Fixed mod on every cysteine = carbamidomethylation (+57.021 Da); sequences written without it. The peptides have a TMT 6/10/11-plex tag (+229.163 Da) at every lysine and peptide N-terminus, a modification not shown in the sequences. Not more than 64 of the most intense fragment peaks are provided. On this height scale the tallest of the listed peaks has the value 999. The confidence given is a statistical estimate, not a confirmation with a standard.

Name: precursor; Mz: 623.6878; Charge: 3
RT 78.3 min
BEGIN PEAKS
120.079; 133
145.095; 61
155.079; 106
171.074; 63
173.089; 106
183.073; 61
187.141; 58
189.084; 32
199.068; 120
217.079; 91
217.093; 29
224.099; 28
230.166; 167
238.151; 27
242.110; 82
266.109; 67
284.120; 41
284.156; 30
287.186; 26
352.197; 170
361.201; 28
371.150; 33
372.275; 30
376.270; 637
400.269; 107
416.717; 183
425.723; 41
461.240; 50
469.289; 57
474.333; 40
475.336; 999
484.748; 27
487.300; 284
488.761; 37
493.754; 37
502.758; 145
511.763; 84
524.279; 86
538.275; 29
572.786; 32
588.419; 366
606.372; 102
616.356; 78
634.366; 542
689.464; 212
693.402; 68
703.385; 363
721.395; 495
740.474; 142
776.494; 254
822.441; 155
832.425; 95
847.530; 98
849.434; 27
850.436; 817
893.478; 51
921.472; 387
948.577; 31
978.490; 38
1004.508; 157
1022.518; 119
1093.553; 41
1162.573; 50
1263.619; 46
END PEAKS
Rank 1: GLSFSEATASTLVK
ID confidence: 99%
Alternatives: -
Modified residues: only the fixed ones
Theoretical neutral mass: 1868.0661 Da
Matched intensity: 82%
Bond coverage: 13 of 13
Protein match: Gamma-adducin (Add3, Q9QYB5)
Assigned peaks:
- 475.336: y2
- 850.436: b6
- 376.270: y1
- 634.366: b4
- 721.395: b5
- 921.472: b7
- 588.419: y3
- 703.385: b5-H2O
- 487.300: b3
- 776.494: y5
- 689.464: y4
- 230.166: whole tag
- 1004.508: b8-H2O
- 822.441: a6
- 120.079: immonium F
- 199.068: internal SE-H2O
- 1022.518: b8
- 400.269: b2
- 173.089: internal AT
- 155.079: internal AT-H2O
- 606.372: a4
- 847.530: y6
- 832.425: b6-H2O
- 217.079: internal SE
- 616.356: b4-H2O
- 693.402: a5
- 171.074: internal ST-H2O
- 145.095: internal AT-CO
- 469.289: b3-H2O
- 893.478: a7
- 1162.573: b10-H2O
- 1263.619: b11-H2O
- 1093.553: b9
- 189.084: internal ST
- 948.577: y7
- 372.275: a2
- 287.186: b1

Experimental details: This one is from Mus musculus. The sample: run type: fraction series; material: striatum; mixed conditions: vehicle + L-dopa and sitagliptin + L-dopa; fraction: fraction 11. Proteolysis: trypsin. The fragmentation method was HCD, and the measurements were made on Orbitrap Exploris 240.